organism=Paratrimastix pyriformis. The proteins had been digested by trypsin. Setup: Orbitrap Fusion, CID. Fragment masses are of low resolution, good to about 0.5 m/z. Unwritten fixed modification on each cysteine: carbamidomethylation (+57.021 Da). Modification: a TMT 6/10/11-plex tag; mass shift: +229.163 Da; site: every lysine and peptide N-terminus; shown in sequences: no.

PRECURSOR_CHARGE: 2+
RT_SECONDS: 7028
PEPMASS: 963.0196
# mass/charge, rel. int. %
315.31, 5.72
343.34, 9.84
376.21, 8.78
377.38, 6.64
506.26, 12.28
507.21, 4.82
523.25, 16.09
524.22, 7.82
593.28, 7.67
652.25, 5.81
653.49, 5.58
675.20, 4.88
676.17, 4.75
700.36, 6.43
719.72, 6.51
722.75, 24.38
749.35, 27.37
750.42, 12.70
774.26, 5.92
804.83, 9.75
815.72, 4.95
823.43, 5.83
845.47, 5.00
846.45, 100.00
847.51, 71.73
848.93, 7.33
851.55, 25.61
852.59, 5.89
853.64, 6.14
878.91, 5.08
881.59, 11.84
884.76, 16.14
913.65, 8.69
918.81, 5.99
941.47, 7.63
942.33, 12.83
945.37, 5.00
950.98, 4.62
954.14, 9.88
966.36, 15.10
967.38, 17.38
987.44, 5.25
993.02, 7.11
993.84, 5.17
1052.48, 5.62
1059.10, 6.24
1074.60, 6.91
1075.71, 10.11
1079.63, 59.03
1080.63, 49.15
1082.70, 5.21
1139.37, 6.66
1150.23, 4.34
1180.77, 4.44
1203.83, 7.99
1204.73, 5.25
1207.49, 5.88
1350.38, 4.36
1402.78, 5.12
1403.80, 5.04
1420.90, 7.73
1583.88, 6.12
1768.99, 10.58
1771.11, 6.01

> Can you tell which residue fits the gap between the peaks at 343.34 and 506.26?
Between the peaks lies a gap of 162.92, matching tyrosine (Y), for which the residue mass is 163.06.

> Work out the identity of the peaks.
y1 +K = 376.21, y2 +F = 523.25, y3 +E = 652.25, y4 +P = 749.35, y5 +P = 846.45, y7 +DL = 1074.60, b1 +L = 343.34, b2 +Y = 506.26, b3 +S = 593.28, b5 +EE = 851.55, b6 +D = 966.36, b7 +L = 1079.63, y6-H2O = 941.47, a1 = 315.31, a5 = 823.43, p-H2O++ = 954.14, b2 isotope = 507.21, y4 isotope = 750.42, b5 isotope = 852.59, b7 isotope = 1080.63

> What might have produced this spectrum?
- LYSEEDLPPEFK | 99%

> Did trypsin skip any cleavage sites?
None.